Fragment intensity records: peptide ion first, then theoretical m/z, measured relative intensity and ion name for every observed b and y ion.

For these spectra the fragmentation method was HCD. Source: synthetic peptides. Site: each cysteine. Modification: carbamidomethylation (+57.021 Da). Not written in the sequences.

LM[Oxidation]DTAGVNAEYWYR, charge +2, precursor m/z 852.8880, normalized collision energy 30
175.119 : 200 [y1]
261.127 : 300 [b2]
338.182 : 140 [y2]
376.154 : 260 [b3]
477.201 : 80 [b4]
524.262 : 160 [y3]
548.238 : 40 [b5]
605.260 : 60 [b6]
687.325 : 300 [y4]
704.328 : 40 [b7]
816.367 : 170 [y5]
887.405 : 230 [y6]
1001.448 : 769 [y7]
1100.516 : 210 [y8]
1157.537 : 999 [y9]
1228.575 : 549 [y10]
1329.622 : 240 [y11]
1444.649 : 579 [y12]

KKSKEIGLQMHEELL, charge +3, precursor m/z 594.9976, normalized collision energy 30
129.102 : 555 [b2 2+]
132.102 : 555 [y1]
245.186 : 247 [y2]
257.197 : 62 [b2]
301.187 : 12 [b5 2+]
344.229 : 37 [b3]
357.729 : 111 [b6 2+]
386.240 : 49 [b7 2+]
442.782 : 99 [b8 2+]
472.324 : 25 [b4]
506.811 : 37 [b9 2+]
572.331 : 62 [b10 2+]
601.367 : 37 [b5]
640.330 : 37 [y5]
640.861 : 185 [b11 2+]
705.382 : 234 [b12 2+]
714.451 : 49 [b6]
763.898 : 74 [y13 2+]
769.903 : 999 [b13 2+]
771.371 : 25 [y6]
826.445 : 616 [b14 2+]
827.945 : 99 [y14 2+]
884.556 : 25 [b8]
899.429 : 37 [y7]
1069.535 : 49 [y9]
1143.655 : 25 [b10]

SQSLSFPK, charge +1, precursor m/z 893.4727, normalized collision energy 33
147.113 : 130 [y1]
216.098 : 460 [b2]
244.166 : 999 [y2]
303.130 : 340 [b3]
391.234 : 420 [y3]
416.214 : 50 [b4]
478.266 : 270 [y4]
503.246 : 150 [b5]
591.350 : 80 [y5]
650.314 : 60 [b6]
678.382 : 140 [y6]

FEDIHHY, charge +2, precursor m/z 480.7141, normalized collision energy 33
182.081 : 170 [y1]
277.118 : 300 [b2]
285.145 : 20 [y4 2+]
319.140 : 999 [y2]
342.659 : 40 [y5 2+]
390.177 : 20 [b6 2+]
392.145 : 200 [b3]
407.180 : 50 [y6 2+]
456.199 : 440 [y3]
569.283 : 210 [y4]
642.288 : 60 [b5]
684.310 : 659 [y5]
779.347 : 20 [b6]
813.353 : 410 [y6]

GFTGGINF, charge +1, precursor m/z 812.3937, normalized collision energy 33
166.086 : 120 [y1]
205.097 : 350 [b2]
280.129 : 999 [y2]
306.145 : 440 [b3]
363.166 : 140 [b4]
393.213 : 110 [y3]
420.188 : 929 [b5]
533.272 : 300 [b6]
608.304 : 80 [y6]
647.315 : 70 [b7]

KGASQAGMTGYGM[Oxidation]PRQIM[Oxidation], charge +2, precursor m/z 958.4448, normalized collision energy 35
166.053 : 370 [y1]
186.124 : 210 [b2]
257.161 : 801 [b3]
279.137 : 148 [y2]
344.193 : 555 [b4]
407.196 : 99 [y3]
472.251 : 580 [b5]
543.289 : 999 [b6]
563.297 : 86 [y4]
600.310 : 407 [b7]
660.350 : 851 [y5]
731.350 : 679 [b8]
755.350 : 160 [b15 2+]
807.385 : 74 [y6]
819.380 : 234 [b16 2+]
832.398 : 395 [b9]
864.407 : 370 [y7]
875.922 : 197 [b17 2+]
889.420 : 197 [b10]
1027.470 : 86 [y8]
1052.483 : 234 [b11]
1084.491 : 259 [y9]
1109.504 : 123 [b12]
1185.539 : 222 [y10]
1256.540 : 111 [b13]
1373.601 : 160 [y12]

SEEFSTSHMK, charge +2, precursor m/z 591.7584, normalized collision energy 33
147.113 : 150 [y1]
217.082 : 999 [b2]
278.153 : 120 [y2]
345.666 : 20 [y6 2+]
346.124 : 350 [b3]
415.212 : 130 [y3]
419.200 : 40 [y7 2+]
483.721 : 40 [y8 2+]
493.193 : 30 [b4]
502.244 : 150 [y4]
548.242 : 30 [y9 2+]
603.292 : 190 [y5]
690.324 : 539 [y6]
837.392 : 529 [y7]
966.435 : 500 [y8]

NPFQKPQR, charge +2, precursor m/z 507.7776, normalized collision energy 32
175.119 : 150 [y1]
212.103 : 100 [b2]
303.178 : 20 [y2]
328.696 : 20 [y5 2+]
359.171 : 150 [b3]
400.230 : 649 [y3]
402.230 : 270 [y6 2+]
450.756 : 999 [y7 2+]
487.230 : 60 [b4]
528.325 : 340 [y4]
615.325 : 30 [b5]
656.384 : 460 [y5]
803.452 : 310 [y6]
840.436 : 10 [b7]
900.505 : 40 [y7]

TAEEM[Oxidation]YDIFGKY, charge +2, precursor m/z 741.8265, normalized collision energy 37
173.092 : 999 [b2]
182.081 : 160 [y1]
302.135 : 250 [b3]
310.176 : 519 [y2]
367.198 : 490 [y3]
431.177 : 110 [b4]
514.266 : 529 [y4]
578.213 : 50 [b5]
627.350 : 160 [y5]
742.377 : 190 [y6]
856.303 : 50 [b7]
905.440 : 160 [y7]
1052.476 : 70 [y8]
1181.518 : 30 [y9]
1310.561 : 30 [y10]

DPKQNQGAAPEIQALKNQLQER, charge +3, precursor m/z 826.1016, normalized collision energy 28
175.119 : 250 [y1]
213.087 : 125 [b2]
341.182 : 375 [b3]
458.254 : 250 [y7 2+]
469.241 : 250 [b4]
514.796 : 125 [y8 2+]
545.304 : 125 [y4]
550.315 : 125 [y9 2+]
614.344 : 125 [y10 2+]
670.886 : 375 [y11 2+]
673.363 : 125 [y5]
711.342 : 125 [b6]
724.860 : 125 [b14 2+]
783.934 : 999 [y13 2+]
787.406 : 999 [y6]
819.452 : 500 [y14 2+]
854.971 : 125 [y15 2+]
883.481 : 999 [y16 2+]
910.438 : 250 [b9]
915.501 : 500 [y7]
947.511 : 375 [y17 2+]
1004.532 : 874 [y18 2+]
1028.585 : 250 [y8]
1068.561 : 749 [y19 2+]
1099.622 : 250 [y9]
1227.680 : 125 [y10]

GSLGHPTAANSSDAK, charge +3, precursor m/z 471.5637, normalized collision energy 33
145.061 : 312 [b2]
147.113 : 225 [y1]
167.092 : 175 [y3 2+]
218.150 : 562 [y2]
315.166 : 37 [b4]
333.177 : 112 [y3]
420.209 : 237 [y4]
452.225 : 125 [b5]
481.233 : 275 [y10 2+]
507.241 : 412 [y5]
540.757 : 150 [b12 2+]
549.762 : 150 [y11 2+]
578.273 : 187 [y12 2+]
598.271 : 637 [b13 2+]
621.284 : 587 [y6]
634.815 : 312 [y13 2+]
650.326 : 75 [b7]
692.321 : 175 [y7]
721.363 : 175 [b8]
763.358 : 212 [y8]
792.400 : 125 [b9]
864.406 : 150 [y9]
906.443 : 50 [b10]
961.458 : 999 [y10]

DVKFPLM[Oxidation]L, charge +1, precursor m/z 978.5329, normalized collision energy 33
215.103 : 20 [b2]
279.137 : 549 [y2]
343.198 : 110 [b3]
392.221 : 120 [y3]
489.274 : 999 [y4]
490.266 : 569 [b4]
587.319 : 50 [b5]
636.343 : 320 [y5]
764.438 : 80 [y6]
847.438 : 20 [b7]
863.506 : 30 [y7]